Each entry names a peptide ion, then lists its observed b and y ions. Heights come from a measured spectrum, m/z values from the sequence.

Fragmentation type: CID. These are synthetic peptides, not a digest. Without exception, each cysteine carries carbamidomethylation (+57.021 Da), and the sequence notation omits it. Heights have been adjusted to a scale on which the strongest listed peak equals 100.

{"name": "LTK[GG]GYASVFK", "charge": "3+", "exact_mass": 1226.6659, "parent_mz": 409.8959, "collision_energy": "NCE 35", "peak_mz": [147.113, 197.128, 215.139, 229.142, 240.644, 257.653, 276.163, 294.181, 339.184, 357.695, 374.703, 386.205, 393.250, 418.219, 457.277, 467.753, 480.282, 507.274, 514.298, 541.287, 551.319, 557.798, 677.362, 714.382, 748.399, 771.404, 835.431], "intensity": [3, 4, 23, 5, 17, 4, 23, 20, 21, 5, 40, 4, 25, 3, 3, 2, 85, 78, 3, 3, 53, 100, 15, 4, 8, 5, 1], "annotation": ["y1", "y3++", "b2", "b3++", "y4++", "b4++", "y5++", "y2", "b5++", "y6++", "b6++", "y7++", "y3", "b7++", "b3", "b8++", "y4", "y8++", "b4", "b9++", "y5", "y9++", "b5", "y6", "b6", "y7", "b7"]}

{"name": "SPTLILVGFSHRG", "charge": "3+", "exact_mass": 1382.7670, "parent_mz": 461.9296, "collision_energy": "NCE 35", "peak_mz": [185.092, 228.619, 232.140, 286.140, 302.154, 330.664, 369.199, 380.198, 399.224, 436.741, 456.231, 493.283, 512.308, 549.825, 576.824, 600.348, 603.300, 625.392, 648.875, 654.875, 660.321, 724.460, 759.390, 781.482, 872.474], "intensity": [40, 4, 9, 3, 9, 24, 10, 21, 10, 29, 49, 100, 9, 37, 1, 93, 15, 13, 26, 4, 24, 1, 4, 6, 3], "annotation": ["b2", "y4++", "y2", "b3", "y5++", "y6++", "y3", "y7++", "b4", "y8++", "y4", "y9++", "b5", "y10++", "b11++", "y11++", "y5", "b6", "y12++", "b12++", "y6", "b7", "y7", "b8", "y8"]}

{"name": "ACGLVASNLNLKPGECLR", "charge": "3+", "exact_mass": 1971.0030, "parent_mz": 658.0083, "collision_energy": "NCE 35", "peak_mz": [232.075, 289.096, 366.179, 402.181, 430.226, 501.249, 543.790, 572.286, 600.332, 634.298, 700.869, 731.350, 736.388, 785.922, 842.911, 870.975, 886.445, 1113.572], "intensity": [4, 6, 1, 9, 3, 10, 4, 4, 2, 7, 20, 9, 76, 81, 11, 100, 1, 2], "annotation": ["b2", "b3", "y6++", "b4", "y7++", "b5", "y9++", "b6", "y10++", "y5", "y12++", "y6", "y13++", "y14++", "b16++", "y16++", "b9", "b11"]}

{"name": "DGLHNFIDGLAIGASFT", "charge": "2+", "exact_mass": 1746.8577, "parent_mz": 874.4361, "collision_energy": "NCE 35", "peak_mz": [267.134, 286.140, 354.166, 425.203, 456.714, 482.225, 537.242, 541.767, 577.285, 595.309, 633.828, 662.338, 666.346, 684.310, 697.857, 731.870, 741.373, 779.430, 788.412, 797.394, 814.907, 816.923, 836.451, 912.421, 951.478, 969.442, 1064.562, 1082.526, 1153.564, 1266.648, 1323.669, 1325.674, 1394.706, 1462.733, 1481.738], "intensity": [2, 1, 5, 2, 1, 16, 1, 4, 13, 16, 18, 11, 19, 14, 14, 4, 28, 13, 12, 65, 100, 21, 19, 9, 28, 8, 7, 25, 34, 80, 9, 2, 21, 2, 5], "annotation": ["y2", "b3", "y3", "y4", "b8++", "y5", "b5", "b10++", "b11++", "y6", "b12++", "b13++", "y7", "b6", "b14++", "y14++", "b15++", "y8", "y15++", "b7", "b16++", "y16++", "y9", "b8", "y10", "b9", "y11", "b10", "b11", "b12", "b13", "y13", "b14", "y14", "b15"]}